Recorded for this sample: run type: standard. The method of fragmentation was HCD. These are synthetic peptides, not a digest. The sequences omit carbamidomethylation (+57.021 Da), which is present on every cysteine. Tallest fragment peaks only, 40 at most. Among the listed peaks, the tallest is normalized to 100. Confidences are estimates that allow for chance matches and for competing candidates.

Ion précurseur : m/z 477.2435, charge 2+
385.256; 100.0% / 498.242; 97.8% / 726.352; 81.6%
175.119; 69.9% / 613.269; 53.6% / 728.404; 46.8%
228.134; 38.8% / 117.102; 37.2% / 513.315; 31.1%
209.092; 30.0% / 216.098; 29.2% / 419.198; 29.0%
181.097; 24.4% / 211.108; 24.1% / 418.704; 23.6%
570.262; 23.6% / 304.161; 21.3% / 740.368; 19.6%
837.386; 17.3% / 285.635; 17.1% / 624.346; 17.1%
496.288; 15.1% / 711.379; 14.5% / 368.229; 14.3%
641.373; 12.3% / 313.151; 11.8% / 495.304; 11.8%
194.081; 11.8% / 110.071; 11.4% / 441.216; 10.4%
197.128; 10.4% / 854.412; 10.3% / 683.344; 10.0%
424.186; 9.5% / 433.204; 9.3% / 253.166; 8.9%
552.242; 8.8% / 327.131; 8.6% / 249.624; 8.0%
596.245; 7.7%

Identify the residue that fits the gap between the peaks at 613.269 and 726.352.
The spacing comes out at 113.083. That corresponds to leucine or isoleucine (L/I), residue mass 113.084.

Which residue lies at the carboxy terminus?
R (arginine).

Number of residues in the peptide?
8 residues in total.

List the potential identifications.
VQLDGHER
Certainty: confident, 99%

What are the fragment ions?
498.242 y4, 726.352 y6, 175.119 y1, 613.269 y5, 228.134 b2, 419.198 y7-NH3++, 211.108 b2-NH3, 418.704 y7-H2O++, 304.161 y2, 837.386 y7-NH3, 110.071 imm. H, 441.216 y3, 854.412 y7, 249.624 y4++, 596.245 y5-NH3
Another precursor seems to contribute: EPSQQPIR, 2+, precursor 477.75. Ions: 385.256 y3, 513.315 y4, 641.373 y5, 728.404 y6